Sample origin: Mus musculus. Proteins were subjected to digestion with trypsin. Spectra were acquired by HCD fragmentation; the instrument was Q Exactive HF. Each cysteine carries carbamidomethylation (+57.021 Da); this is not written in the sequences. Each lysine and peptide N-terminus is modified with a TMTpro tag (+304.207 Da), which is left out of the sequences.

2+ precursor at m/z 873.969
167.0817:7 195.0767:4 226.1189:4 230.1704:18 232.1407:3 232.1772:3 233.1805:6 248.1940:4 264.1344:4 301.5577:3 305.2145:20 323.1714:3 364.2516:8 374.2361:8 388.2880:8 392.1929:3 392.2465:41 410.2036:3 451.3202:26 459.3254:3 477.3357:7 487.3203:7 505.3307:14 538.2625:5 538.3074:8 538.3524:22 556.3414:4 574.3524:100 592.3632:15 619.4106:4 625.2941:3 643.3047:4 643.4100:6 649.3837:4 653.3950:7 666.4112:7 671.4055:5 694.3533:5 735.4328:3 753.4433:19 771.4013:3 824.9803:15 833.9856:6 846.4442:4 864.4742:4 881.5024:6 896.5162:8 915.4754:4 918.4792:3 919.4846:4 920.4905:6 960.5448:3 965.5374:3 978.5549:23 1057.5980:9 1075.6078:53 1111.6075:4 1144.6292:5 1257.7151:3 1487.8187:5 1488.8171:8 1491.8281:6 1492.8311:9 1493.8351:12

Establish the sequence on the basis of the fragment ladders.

Charge 2+ and m/z 873.969 put the neutral mass of the precursor at 1745.923 Da.

Start at 19.018 (water plus a proton) and follow the y series from the C-terminus:
y1 451.3202: +432.3024 = K(+304.21)
y2 538.3524: +87.0322 = S
y3 666.4112: +128.0588 = Q
y4 753.4433: +87.0321 = S
y5 881.5024: +128.0591 = Q
y6 978.5549: +97.0525 = P
y7 1075.6078: +97.0529 = P
Spacing between the final y ion and MH+: 671.32 = a gap, not read here

b series | from N-terminus | start H+ (1.007):
b1 392.2465: +391.2392 = S with the terminal +304.21
b2 505.3307: +113.0842 = L/I

Given the precursor mass, the b ion at 505.3307 and the y ion at 1075.6078 break bonds that are 167.00 apart: S(+79.97)

The peptide comes out as SLS[Phospho]PPQSQSK, calculated mass 1745.921 Da. Caveat: nothing in these steps tells L from I.

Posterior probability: 99%
Marked peaks:
PQ internal	226.1189
tag ion	305.2145
PPQ internal	323.1714
a1	364.2516
b1	392.2465
PPQS internal	410.2036
y1	451.3202
a2	477.3357
b2-H2O	487.3203
b2	505.3307
PPQSQ internal	538.2625
y7^2	538.3074
y2	538.3524
b3-H3PO4	574.3524
PPQSQS internal	625.2941
y3-NH3	649.3837
y3	666.4112
b4-H3PO4	671.4055
y4-H2O	735.4328
y4	753.4433
parent-H3PO4^2	824.9803
y5-NH3	864.4742
y5	881.5024
b6-H3PO4	896.5162
y6-H2O	960.5448
y6	978.5549
y7-H2O	1057.5980
y7	1075.6078
b8-H3PO4	1111.6075
y8-H3PO4	1144.6292
y9-H3PO4	1257.7151